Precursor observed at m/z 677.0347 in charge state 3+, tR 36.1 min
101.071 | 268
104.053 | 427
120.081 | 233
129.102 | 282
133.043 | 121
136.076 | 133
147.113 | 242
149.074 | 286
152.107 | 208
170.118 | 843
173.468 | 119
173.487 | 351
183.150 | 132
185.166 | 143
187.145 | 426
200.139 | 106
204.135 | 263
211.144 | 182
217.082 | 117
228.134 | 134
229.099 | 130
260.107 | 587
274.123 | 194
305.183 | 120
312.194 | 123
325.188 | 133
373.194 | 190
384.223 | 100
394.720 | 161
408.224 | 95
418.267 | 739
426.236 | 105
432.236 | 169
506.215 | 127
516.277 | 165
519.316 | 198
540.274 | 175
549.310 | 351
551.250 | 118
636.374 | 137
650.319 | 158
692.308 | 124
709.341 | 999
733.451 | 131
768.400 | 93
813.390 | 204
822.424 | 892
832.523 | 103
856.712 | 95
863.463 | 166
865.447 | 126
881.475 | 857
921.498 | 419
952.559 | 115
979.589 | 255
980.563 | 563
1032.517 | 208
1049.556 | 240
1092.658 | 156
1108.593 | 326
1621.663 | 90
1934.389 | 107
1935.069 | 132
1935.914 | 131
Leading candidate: IPTPLNTSGVQVIC[+57.0215]MK[+86.0368]GK 90%
Calculated monoisotopic mass: 2028.0748 Da | Bond coverage: 12 of 17 | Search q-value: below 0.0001 | Organism: Mus musculus
Assignments:
101.071 → immonium Q
104.053 → immonium M
129.102 → y1-H2O+
133.043 → immonium C(cam)
147.113 → y1+
183.150 → a2+
200.139 → int. LN-CO
204.135 → y2+
211.144 → b2+
228.134 → int. LN
274.123 → int. IC[+57.0215]
312.194 → b3+
325.188 → int. PLN
373.194 → int. VIC[+57.0215]
384.223 → int. GVQV
418.267 → y3+
426.236 → int. TPLN
506.215 → int. C[+57.0215]MK[+86.0368]
549.310 → y4+
636.374 → b6+
692.308 → y5-NH3+
709.341 → y5+
822.424 → y6+
863.463 → b9-H2O+
881.475 → b9+
921.498 → y7+
1032.517 → y8-NH3+
1049.556 → y8+
1108.593 → b11+

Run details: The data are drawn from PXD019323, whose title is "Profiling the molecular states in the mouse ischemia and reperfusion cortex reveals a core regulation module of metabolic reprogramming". Sample source (organism): Mus musculus. The peptides come from proteins digested with trypsin. Mass spectrometer Q Exactive Plus, fragmentation HCD.